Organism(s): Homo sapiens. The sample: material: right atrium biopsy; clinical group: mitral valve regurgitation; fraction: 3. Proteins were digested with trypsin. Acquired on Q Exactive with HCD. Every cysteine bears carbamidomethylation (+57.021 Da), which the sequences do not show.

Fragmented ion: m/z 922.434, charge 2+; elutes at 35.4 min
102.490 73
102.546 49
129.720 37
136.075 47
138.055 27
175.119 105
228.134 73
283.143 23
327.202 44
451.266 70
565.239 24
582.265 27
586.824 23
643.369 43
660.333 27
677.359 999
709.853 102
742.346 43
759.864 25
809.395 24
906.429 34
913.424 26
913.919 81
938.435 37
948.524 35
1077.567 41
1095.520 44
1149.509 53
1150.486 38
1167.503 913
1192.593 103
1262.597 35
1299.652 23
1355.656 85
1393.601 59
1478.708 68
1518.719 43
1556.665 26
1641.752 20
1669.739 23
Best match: YFDRINENDPEYIR 99%
PTMs: none
Chemical formula: C82H118N22O27
Share of listed intensity explained: 78%
Bond coverage: 9 of 13
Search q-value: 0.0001
Organism: Homo sapiens
Measured neutral mass: 1842.853 Da
Residues the ladder does not order: Y1-D3, N8-D9, P10-E11
Marked peaks:
102.490 73 none
102.546 49 none
129.720 37 none
136.075 47 imm. Y
138.055 27 none
175.119 105 y1
228.134 73 IN internal
283.143 23 a2
327.202 44 none
451.266 70 y3
565.239 24 b4-NH3
582.265 27 b4
586.824 23 none
643.369 43 none
660.333 27 y5-NH3
677.359 999 y5
709.853 102 y11++
742.346 43 none
759.864 25 none
809.395 24 b6
906.429 34 y7
913.424 26 precursor-H2O++
913.919 81 precursor-NH3++
938.435 37 b7
948.524 35 none
1077.567 41 none
1095.520 44 none
1149.509 53 y9
1150.486 38 b9-NH3
1167.503 913 b9
1192.593 103 none
1262.597 35 y10
1299.652 23 none
1355.656 85 none
1393.601 59 b11
1478.708 68 none
1518.719 43 none
1556.665 26 b12
1641.752 20 a13
1669.739 23 b13